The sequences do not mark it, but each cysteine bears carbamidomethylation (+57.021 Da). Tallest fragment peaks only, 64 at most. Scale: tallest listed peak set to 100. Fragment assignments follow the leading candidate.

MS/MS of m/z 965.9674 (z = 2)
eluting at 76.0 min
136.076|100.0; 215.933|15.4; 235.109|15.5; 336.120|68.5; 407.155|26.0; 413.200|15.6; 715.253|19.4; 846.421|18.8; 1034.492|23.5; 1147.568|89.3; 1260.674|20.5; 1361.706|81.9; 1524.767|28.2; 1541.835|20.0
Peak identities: y9 = 1034.492 | y10 +L = 1147.568 | y11 +I = 1260.674 | y12 +T = 1361.706 | y13 +Y = 1524.767 | b3 +GDY = 336.120 | b4 +A = 407.155 | immonium Y = 136.076
Likeliest peptide: GDYAYTILDLDETDKAK (90%)
Modified residues: none; Calculated monoisotopic mass: 1929.9208 Da; Precursor mass error: -0.3 ppm; Explained intensity: 81%; Bond coverage: 6 of 16; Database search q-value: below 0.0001; Protein: D-3-phosphoglycerate dehydrogenase (IGS65_000500, A0AAX1K2S6); Protein positions: 353-369; Order not fixed by the main ion series: G1-Y3, D9-K17

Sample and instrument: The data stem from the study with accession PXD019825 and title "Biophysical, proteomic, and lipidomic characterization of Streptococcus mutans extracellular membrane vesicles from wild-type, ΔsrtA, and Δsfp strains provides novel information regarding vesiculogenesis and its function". Organism of origin: Streptococcus mutans serotype C. Experimental condition: material: cytoplasmic membrane; medium: Terleckyj defined medium; genotype: srtA deletion. Proteins were cut into peptides with trypsin. Acquisition instrument: Q Exactive HF.